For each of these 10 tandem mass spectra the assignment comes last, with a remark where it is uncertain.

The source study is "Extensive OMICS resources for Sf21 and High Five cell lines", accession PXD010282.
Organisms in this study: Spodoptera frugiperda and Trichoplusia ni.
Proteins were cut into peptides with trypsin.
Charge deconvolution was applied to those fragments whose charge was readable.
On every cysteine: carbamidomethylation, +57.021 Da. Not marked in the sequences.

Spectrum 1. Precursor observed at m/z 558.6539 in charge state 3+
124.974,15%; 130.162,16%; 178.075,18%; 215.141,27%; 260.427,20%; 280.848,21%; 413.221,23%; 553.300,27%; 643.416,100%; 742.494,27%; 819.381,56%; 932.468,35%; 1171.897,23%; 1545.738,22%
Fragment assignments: 643.416 (y6) | 742.494 (y7) | 819.381 (b7) | 932.468 (b8)
Call: TKFSPEELVAQLLAK
Confidence: tentative

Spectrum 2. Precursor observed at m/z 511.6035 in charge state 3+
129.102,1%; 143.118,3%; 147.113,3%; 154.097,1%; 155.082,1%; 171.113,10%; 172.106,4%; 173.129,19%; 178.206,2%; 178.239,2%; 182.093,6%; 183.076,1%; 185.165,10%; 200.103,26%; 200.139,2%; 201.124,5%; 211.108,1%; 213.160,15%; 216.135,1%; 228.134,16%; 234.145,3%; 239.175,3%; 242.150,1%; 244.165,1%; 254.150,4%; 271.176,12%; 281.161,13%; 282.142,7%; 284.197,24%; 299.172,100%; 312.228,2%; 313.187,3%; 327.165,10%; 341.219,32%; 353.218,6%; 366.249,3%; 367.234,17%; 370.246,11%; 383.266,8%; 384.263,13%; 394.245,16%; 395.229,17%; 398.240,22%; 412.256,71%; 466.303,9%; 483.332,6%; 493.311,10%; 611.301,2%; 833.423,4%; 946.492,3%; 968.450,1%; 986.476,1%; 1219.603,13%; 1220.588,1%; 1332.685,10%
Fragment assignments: 147.113 (y1) | 234.145 (y2) | 833.423 (y7) | 946.492 (y8) | 1219.603 (y11) | 1332.685 (y12) | 201.124 (b2) | 129.102 (y1-H2O) | 216.135 (y2-H2O) | 353.218 (b4-H2O) | 173.129 (a2)
Call: SLIGSEIDHSFISK
Confidence: fairly confident
Protein: Nesprin-1-like isoform X1 (LOC113497210, A0A7E5VVT2); Location: 12609-12622

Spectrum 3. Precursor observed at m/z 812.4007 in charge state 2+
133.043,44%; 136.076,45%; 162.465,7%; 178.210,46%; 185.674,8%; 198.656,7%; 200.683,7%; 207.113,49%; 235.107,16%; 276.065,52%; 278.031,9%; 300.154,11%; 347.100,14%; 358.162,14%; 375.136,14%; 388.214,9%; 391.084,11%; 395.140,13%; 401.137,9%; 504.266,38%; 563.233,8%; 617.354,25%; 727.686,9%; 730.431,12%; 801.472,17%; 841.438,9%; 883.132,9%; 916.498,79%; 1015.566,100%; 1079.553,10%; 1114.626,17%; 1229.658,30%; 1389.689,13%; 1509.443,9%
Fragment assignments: 504.266 (y4) | 617.354 (y5) | 730.431 (y6) | 801.472 (y7) | 916.498 (y8) | 1015.566 (y9) | 1114.626 (y10) | 1229.658 (y11) | 1389.689 (y12) | 235.107 (b2) | 395.140 (b3) | 207.113 (a2) | 276.065 (CD internal) | 300.154 (DAL internal) | 347.100 (ACD internal) | 358.162 (IDE internal) | 375.136 (CDV internal) | 133.043 (C(cam) immonium) | 136.076 (Y immonium)
Call: YACDVVDALIDEIK
Confidence: confident
Protein: Small ribosomal subunit protein mS29 (LOC113496668, A0A7E5VUE2); Location: 211-224

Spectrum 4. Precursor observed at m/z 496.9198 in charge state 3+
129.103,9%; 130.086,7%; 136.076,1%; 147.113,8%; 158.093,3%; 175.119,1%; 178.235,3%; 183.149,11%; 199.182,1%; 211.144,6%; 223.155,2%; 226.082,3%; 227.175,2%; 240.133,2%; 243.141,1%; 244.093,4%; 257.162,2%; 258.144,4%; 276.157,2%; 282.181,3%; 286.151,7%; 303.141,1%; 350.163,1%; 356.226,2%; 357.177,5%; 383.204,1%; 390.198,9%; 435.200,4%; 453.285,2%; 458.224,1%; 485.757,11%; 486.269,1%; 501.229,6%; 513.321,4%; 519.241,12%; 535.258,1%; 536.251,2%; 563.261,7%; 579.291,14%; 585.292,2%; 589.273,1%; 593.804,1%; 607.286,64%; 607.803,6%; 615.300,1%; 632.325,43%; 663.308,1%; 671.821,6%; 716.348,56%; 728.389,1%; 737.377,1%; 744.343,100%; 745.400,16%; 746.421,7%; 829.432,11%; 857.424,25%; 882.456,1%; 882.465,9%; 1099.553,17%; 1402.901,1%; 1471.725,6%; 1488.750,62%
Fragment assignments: 147.113 (y1) | 276.157 (y2) | 390.198 (y3) | 519.241 (y4) | 632.325 (y5) | 745.400 (y6) | 882.465 (y7) | 585.292 (y10^2) | 435.200 (b3) | 536.251 (b4) | 607.286 (b5) | 744.343 (b6) | 857.424 (b7) | 485.757 (b8^2) | 1099.553 (b9) | 671.821 (b11^2) | 129.103 (y1-H2O) | 130.086 (y1-NH3) | 258.144 (y2-H2O) | 501.229 (y4-H2O) | 615.300 (y5-NH3) | 728.389 (y6-NH3) | 303.141 (b2-NH3) | 589.273 (b5-H2O) | 663.308 (b11-NH3^2) | 579.291 (a5) | 716.348 (a6) | 829.432 (a7) | 1488.750 (parent) | 199.182 (IL-CO internal) | 226.082 (EN-H2O internal) | 227.175 (IL internal) | 244.093 (EN internal) | 357.177 (LEN internal) | 136.076 (Y immonium)
Call: YRDTAHILENEK
Confidence: confident

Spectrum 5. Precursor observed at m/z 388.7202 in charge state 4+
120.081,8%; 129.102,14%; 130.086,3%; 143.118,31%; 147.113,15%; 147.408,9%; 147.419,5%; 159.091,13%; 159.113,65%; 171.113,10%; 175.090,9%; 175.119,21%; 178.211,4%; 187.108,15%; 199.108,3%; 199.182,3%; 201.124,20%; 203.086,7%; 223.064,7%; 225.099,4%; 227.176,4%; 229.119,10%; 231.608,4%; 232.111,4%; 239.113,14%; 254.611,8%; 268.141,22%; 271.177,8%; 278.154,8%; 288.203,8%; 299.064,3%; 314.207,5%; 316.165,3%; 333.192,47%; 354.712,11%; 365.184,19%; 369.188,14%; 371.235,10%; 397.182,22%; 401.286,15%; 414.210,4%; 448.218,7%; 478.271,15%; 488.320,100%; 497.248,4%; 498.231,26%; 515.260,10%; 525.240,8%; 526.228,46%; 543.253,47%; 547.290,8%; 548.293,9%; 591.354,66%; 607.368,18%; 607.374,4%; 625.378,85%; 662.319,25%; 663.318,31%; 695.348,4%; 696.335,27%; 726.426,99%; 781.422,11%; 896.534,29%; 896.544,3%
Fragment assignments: 175.119 (y1) | 288.203 (y2) | 401.286 (y3) | 488.320 (y4) | 625.378 (y5) | 726.426 (y6) | 896.534 (y8) | 414.210 (b3) | 543.253 (b4) | 271.177 (y2-NH3) | 607.368 (y5-H2O) | 354.712 (y6-H2O^2) | 268.141 (b2-NH3) | 397.182 (b3-NH3) | 525.240 (b4-H2O) | 526.228 (b4-NH3) | 695.348 (b6-H2O) | 696.335 (b6-NH3) | 515.260 (a4) | 143.118 (LG-CO internal) | 171.113 (LG internal) | 199.182 (LI-CO internal) | 201.124 (SL internal) | 225.099 (HS internal) | 227.176 (LI internal) | 239.113 (TH internal) | 314.207 (SLI internal)
Call: QREELGITHSLIR
Confidence: confident
Protein: cystathionine gamma-lyase (LOC113502164, A0A7E5WG34); Location: 358-370

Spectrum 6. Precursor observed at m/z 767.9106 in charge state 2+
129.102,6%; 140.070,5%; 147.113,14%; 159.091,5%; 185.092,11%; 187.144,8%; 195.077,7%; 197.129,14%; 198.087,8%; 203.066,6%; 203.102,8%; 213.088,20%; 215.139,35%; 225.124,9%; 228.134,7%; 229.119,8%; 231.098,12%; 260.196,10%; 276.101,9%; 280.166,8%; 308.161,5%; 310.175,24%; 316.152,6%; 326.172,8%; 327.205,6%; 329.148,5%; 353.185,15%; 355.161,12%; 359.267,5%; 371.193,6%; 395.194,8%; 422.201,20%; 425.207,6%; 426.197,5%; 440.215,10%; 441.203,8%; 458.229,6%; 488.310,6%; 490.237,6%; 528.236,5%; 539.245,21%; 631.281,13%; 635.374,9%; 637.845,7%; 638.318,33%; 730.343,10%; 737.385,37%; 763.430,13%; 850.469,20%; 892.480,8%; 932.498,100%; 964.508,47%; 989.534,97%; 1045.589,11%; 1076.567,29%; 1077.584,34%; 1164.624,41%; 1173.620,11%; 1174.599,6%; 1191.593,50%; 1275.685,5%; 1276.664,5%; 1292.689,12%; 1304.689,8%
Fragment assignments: 147.113 (y1) | 310.175 (y2) | 425.207 (y3) | 539.245 (y4) | 638.318 (y5) | 737.385 (y6) | 850.469 (y7) | 964.508 (y8) | 1077.584 (y9) | 1164.624 (y10) | 1292.689 (y11) | 371.193 (b3) | 458.229 (b4) | 129.102 (y1-H2O) | 637.845 (y11-H2O^2) | 225.124 (b2-H2O) | 353.185 (b3-H2O) | 440.215 (b4-H2O) | 441.203 (b4-NH3) | 215.139 (a2) | 327.205 (NIV internal) | 329.148 (VND internal)
Call: EIQSLNIVVNDYK
Confidence: confident

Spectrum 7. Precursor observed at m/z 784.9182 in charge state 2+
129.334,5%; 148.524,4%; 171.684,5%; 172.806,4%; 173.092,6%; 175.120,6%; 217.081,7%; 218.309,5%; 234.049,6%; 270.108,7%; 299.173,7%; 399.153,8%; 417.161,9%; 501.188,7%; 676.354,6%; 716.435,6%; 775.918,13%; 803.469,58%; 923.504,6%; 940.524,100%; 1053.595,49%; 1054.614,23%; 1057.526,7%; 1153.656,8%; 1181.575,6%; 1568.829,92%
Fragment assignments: 175.120 (y1) | 716.435 (y6) | 803.469 (y7) | 940.524 (y8) | 1053.595 (y9) | 417.161 (b4) | 923.504 (y8-NH3) | 676.354 (y12-NH3^2) | 270.108 (b3-H2O) | 399.153 (b4-H2O) | 173.092 (a2) | 775.918 (parent-H2O^2) | 1568.829 (parent) | 217.081 (SE internal)
Call: EASEVLHSLLSVER
Confidence: fairly confident

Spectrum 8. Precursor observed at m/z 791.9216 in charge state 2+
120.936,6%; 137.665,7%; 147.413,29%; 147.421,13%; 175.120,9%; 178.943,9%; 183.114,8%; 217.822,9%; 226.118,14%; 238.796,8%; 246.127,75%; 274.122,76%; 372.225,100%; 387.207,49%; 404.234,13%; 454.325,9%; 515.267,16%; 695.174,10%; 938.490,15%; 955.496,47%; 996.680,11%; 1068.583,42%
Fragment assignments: 372.225 (y3) | 955.496 (y9) | 1068.583 (y10) | 274.122 (b2) | 387.207 (b3) | 515.267 (b4) | 246.127 (a2) | 226.118 (PQ internal)
Call: CLLQIQQGGNVPQK
Confidence: fairly confident
Protein: Congested-like trachea protein (LOC113497194, A0A7E5VVQ7); Location: 133-146

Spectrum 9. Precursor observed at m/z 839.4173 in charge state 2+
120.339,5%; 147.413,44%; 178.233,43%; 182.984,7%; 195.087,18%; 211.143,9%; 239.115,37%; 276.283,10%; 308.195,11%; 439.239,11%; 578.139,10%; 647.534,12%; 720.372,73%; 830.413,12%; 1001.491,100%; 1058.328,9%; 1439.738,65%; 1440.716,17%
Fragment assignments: 1001.491 (y9) | 1439.738 (y13) | 720.372 (y13^2) | 239.115 (b2) | 830.413 (parent-H2O^2) | 211.143 (PL internal) | 308.195 (PPL internal) | 439.239 (PPLM internal)
Call: HTPPLMPGESLDQQK
Confidence: tentative

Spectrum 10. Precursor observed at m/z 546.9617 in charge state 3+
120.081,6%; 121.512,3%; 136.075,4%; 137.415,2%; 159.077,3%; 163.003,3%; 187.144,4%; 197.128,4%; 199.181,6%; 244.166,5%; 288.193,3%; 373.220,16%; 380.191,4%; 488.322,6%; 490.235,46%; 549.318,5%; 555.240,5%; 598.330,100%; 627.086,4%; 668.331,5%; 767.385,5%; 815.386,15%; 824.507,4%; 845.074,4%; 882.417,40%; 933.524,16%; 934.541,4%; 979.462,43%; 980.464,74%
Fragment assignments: 373.220 (y3) | 598.330 (y5) | 824.507 (y7) | 815.386 (b7) | 555.240 (b5-H2O) | 668.331 (b6-H2O)
Call: ELSDQLEIIPQPTR
Confidence: tentative